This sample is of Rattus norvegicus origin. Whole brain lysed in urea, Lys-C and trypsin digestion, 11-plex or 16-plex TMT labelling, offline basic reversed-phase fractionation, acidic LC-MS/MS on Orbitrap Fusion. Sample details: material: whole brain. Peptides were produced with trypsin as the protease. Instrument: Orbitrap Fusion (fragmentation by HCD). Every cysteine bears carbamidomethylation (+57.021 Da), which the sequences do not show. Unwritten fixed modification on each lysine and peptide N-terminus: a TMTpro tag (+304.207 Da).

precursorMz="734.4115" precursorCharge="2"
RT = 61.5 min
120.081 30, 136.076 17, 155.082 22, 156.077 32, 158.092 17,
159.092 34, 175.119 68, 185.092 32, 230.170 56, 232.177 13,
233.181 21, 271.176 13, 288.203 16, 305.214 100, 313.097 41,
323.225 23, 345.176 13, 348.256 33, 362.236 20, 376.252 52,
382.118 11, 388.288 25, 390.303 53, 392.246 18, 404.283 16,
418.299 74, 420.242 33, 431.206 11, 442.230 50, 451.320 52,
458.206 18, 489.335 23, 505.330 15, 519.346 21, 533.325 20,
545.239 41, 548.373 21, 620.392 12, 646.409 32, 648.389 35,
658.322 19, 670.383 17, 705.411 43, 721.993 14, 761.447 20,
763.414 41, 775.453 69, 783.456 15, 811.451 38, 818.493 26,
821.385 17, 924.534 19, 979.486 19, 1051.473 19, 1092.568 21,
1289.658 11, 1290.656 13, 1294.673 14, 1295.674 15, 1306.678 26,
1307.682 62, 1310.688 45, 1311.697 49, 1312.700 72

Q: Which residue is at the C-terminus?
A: Arginine, written R.

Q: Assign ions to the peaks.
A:
175.119 → y(1)
288.203 → y(2)
763.414 → y(6)
979.486 → y(8)
1092.568 → y(9)
376.252 → b(1)
489.335 → b(2)
705.411 → b(4)
818.493 → b(5)
158.092 → y(1)-NH3
271.176 → y(2)-NH3
431.206 → y(3)-NH3
348.256 → a(1)
548.373 → a(3)
305.214 → tag ion

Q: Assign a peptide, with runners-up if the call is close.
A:
1. ALSELTTCLR | confident

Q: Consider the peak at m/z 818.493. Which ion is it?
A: m/z 818.493 is identified as b(5), representing the first 5 residues (ALSEL), charge 1+.

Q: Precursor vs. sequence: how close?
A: The calculated value is m/z 734.4117, and the resulting error is -0.2 ppm.